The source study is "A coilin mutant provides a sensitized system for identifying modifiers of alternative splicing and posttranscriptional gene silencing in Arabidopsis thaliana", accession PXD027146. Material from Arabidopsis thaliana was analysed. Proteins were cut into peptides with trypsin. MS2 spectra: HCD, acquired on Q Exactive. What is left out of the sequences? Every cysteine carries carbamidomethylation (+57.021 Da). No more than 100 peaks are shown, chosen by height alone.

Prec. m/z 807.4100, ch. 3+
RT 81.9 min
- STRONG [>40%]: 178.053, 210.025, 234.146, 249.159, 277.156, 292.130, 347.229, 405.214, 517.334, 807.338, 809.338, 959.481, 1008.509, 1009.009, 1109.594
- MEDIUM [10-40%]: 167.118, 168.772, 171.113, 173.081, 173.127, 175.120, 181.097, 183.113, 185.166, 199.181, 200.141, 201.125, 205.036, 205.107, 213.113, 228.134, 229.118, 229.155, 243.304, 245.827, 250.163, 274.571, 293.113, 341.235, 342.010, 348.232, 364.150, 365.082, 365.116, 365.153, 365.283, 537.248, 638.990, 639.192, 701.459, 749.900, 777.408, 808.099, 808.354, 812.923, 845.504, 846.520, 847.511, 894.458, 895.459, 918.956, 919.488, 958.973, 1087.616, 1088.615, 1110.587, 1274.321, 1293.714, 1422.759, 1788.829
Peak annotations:
234.146,y2
347.229,y3
517.334,y5
701.459,y7
845.504,y9
1087.616,y12
1422.759,y15
777.408,y16++
812.923,y17++
894.458,y18++
958.973,y19++
1008.509,y20++
277.156,b2
405.214,b3
249.159,a2
364.150,int EYA
250.163,a2 isotope
348.232,y3 isotope
959.481,y19++ isotope
1009.009,y20++ isotope
1088.615,y12 isotope
Interpretation: LYQVEYAMEAIGNAGSAIGILSK and a sodium ion in place of a proton (+21.982 Da), position not fixed by the fragments
Conf.: 90%
Protein match: Proteasome subunit alpha type-4-A (PAC1, O81148) | Measured neutral mass: 2419.208 Da